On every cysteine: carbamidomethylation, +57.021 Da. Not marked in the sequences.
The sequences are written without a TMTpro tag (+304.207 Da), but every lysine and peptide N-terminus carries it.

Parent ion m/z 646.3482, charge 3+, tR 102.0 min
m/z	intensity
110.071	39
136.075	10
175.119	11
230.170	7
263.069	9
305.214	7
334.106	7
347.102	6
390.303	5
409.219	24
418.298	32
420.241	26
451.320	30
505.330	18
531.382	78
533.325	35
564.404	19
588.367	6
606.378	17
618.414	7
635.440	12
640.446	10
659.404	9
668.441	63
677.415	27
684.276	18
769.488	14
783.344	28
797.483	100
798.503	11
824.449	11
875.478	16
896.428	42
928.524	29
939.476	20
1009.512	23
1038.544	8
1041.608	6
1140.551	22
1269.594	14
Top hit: LLHEMILVCDAYR - very strong
Formula: C80[13C]7H142N20[15N]2O23S2 | Share of listed intensity explained: 66% | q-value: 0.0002 | Neutral mass: 1936.023 Da | Residues whose order the peaks leave open: C9-D10, A11-Y12
Identified fragments:
110.071	39	immonium H
136.075	10	immonium Y
175.119	11	y1
230.170	7	none
263.069	9	none
305.214	7	intact tag
334.106	7	none
347.102	6	internal CDA
390.303	5	a1
409.219	24	y3
418.298	32	b1
420.241	26	none
451.320	30	none
505.330	18	none
531.382	78	b2
533.325	35	none
564.404	19	none
588.367	6	none
606.378	17	none
618.414	7	none
635.440	12	none
640.446	10	a3
659.404	9	none
668.441	63	b3
677.415	27	none
684.276	18	y5
769.488	14	a4
783.344	28	y6
797.483	100	b4
798.503	11	none
824.449	11	none
875.478	16	none
896.428	42	y7
928.524	29	b5
939.476	20	none
1009.512	23	y8
1038.544	8	none
1041.608	6	b6
1140.551	22	y9
1269.594	14	y10
Looks chimeric with: TVTAM[+15.9949]DVVYALK (3+), giving y1 (451.32), b2 (505.33), y2 (564.40), b3 (606.38), y3 (635.44), b4 (677.42), y4 (798.50), b5 (824.45), b6 (939.48), b7 (1038.54)

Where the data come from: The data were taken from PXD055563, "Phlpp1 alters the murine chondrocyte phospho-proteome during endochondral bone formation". The sample analysed here came from Mus musculus. The enzyme used for digestion was trypsin. The spectra were recorded on Orbitrap Fusion Lumos.